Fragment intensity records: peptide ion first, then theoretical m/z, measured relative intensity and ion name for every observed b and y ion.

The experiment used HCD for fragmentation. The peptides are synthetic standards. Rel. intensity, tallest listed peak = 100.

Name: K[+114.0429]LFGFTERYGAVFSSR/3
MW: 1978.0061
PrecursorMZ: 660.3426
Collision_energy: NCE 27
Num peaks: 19
175.119 1 y1
356.229 10 b2
496.251 2 y4
503.298 7 b3
521.775 2 y9 2+
547.293 1 b8 2+
560.319 1 b4
595.320 2 y5
628.825 1 b9 2+
636.820 6 y11 2+
692.854 1 b11 2+
707.388 1 b5
710.354 5 y12 2+
723.378 2 y7
738.865 33 y13 2+
742.388 1 b12 2+
812.399 100 y14 2+
868.941 15 y15 2+
886.442 1 y8

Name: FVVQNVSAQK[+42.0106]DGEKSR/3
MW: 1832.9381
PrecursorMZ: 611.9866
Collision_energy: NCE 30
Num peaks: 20
175.119 9 y1
247.144 64 b2
262.151 5 y2
346.213 10 b3
390.246 5 y3
431.225 5 y7 2+
495.254 5 y8 2+
530.773 16 y9 2+
574.289 59 y10 2+
576.310 23 y5
623.823 44 y11 2+
680.844 81 y12 2+
691.337 18 y6
744.874 35 y13 2+
794.408 100 y14 2+
843.942 5 y15 2+
861.442 22 y7
989.501 11 y8
1060.538 13 y9
1147.570 33 y10

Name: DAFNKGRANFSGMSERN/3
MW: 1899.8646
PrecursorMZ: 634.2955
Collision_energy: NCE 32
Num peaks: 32
133.061 7 y1
187.071 32 b2
253.122 1 y4 2+
289.162 10 y2
318.642 2 y5 2+
334.140 17 b3
390.669 1 y7 2+
395.204 7 b7 2+
418.204 5 y3
430.722 4 b8 2+
448.183 4 b4
487.744 13 b9 2+
505.237 28 y4
561.278 9 b10 2+
576.278 3 b5
604.794 6 b11 2+
633.299 5 b6
636.277 13 y5
663.304 100 y12 2+
693.298 49 y6
698.825 2 b13 2+
727.352 82 y13 2+
780.331 38 y7
784.373 100 y14 2+
789.400 3 b7
806.862 2 b15 2+
857.908 48 y15 2+
893.426 1 y16 2+
927.399 8 y8
974.480 4 b9
1041.442 2 y9
1112.479 2 y10

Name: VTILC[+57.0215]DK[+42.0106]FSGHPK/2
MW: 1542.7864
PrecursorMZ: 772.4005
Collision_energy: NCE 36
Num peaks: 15
147.113 33 y1
201.123 100 b2
244.166 64 y2
314.207 8 b3
381.224 12 y3
438.246 10 y4
525.278 39 y5
559.258 28 y9 2+
615.800 8 y10 2+
672.346 37 y6
842.452 36 y7
957.479 57 y8
1117.510 93 y9
1230.594 58 y10
1343.678 12 y11

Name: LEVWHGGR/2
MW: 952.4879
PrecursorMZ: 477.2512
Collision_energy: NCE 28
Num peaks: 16
175.119 5 y1
213.614 14 y4 2+
232.140 2 y2
243.134 100 b2
289.162 37 y3
306.654 27 y5 2+
342.202 25 b3
356.188 79 y6 2+
420.709 38 y7 2+
426.221 77 y4
528.282 6 b4
612.300 93 y5
665.341 6 b5
711.369 75 y6
779.383 1 b7
840.411 18 y7

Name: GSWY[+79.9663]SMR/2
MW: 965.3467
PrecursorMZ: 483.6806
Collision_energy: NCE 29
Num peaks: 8
145.061 8 b2
175.119 13 y1
306.159 6 y2
393.191 31 y3
411.654 53 y5 2+
455.170 9 y6 2+
636.221 100 y4
822.300 45 y5

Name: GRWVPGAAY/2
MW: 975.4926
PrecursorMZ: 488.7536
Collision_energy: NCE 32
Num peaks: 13
182.081 100 y1
214.130 7 b2
253.118 29 y2
327.180 2 b6 2+
362.698 15 b7 2+
398.217 4 b8 2+
400.209 8 b3
478.230 15 y5
499.278 34 b4
596.330 2 b5
653.352 22 b6
724.389 79 b7
795.426 57 b8

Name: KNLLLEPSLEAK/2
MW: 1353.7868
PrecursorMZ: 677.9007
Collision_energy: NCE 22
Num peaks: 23
147.113 18 y1
218.150 71 y2
243.145 19 b2
347.193 8 y3
356.229 29 b3
460.277 3 y4
469.313 45 b4
547.309 2 y5
569.329 5 b10 2+
582.397 47 b5
604.848 6 b11 2+
613.853 8 y11 2+
644.361 100 y6
711.440 60 b6
773.404 66 y7
886.488 79 y8
895.525 3 b8
999.572 44 y9
1008.609 6 b9
1112.656 34 y10
1137.651 40 b10
1208.688 15 b11
1226.699 69 y11

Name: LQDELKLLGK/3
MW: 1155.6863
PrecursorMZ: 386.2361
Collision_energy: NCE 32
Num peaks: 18
147.113 32 y1
204.134 100 y2
242.150 14 b2
279.702 3 y5 2+
317.218 55 y3
336.244 13 y6 2+
357.177 8 b3
400.766 5 y7 2+
430.302 59 y4
458.279 20 y8 2+
486.219 6 b4
522.308 3 y9 2+
558.397 41 y5
671.481 22 y6
727.398 2 b6
800.524 8 y7
840.483 2 b7
915.551 5 y8

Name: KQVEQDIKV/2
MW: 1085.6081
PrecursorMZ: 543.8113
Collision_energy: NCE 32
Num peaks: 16
118.086 3 y1
246.181 76 y2
257.161 13 b2
356.229 16 b3
359.265 39 y3
364.682 3 b6 2+
474.292 8 y4
485.272 18 b4
602.351 8 y5
613.330 11 b5
728.357 100 b6
731.393 18 y6
830.462 37 y7
841.441 61 b7
958.520 21 y8
969.536 5 b8

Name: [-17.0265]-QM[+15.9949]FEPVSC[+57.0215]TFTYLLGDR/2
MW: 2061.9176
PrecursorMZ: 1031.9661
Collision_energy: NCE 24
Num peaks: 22
175.119 8 y1
259.075 16 b2
290.146 3 y2
347.167 52 y3
406.143 47 b3
460.251 27 y4
535.186 48 b4
573.336 26 y5
632.238 10 b5
731.307 27 b6
736.399 16 y6
764.877 100 y13 2+
818.339 8 b7
829.398 6 y14 2+
837.446 20 y7
984.515 12 y8
1085.563 19 y9
1245.593 19 y10
1327.533 2 b11
1332.625 65 y11
1431.694 3 y12
1528.746 49 y13

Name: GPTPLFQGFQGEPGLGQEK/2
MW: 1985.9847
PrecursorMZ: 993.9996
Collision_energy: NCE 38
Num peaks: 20
147.113 4 y1
155.081 18 b2
256.129 10 b3
276.155 4 y2
353.182 2 b4
404.214 4 y3
461.235 28 y4
466.266 3 b5
574.320 7 y5
613.334 2 b6
631.341 7 y6
728.394 100 y7
857.436 3 y8
914.458 12 y9
1042.516 3 y10
1189.585 2 y11
1246.606 8 y12
1356.658 1 b13
1374.665 1 y13
1521.733 1 y14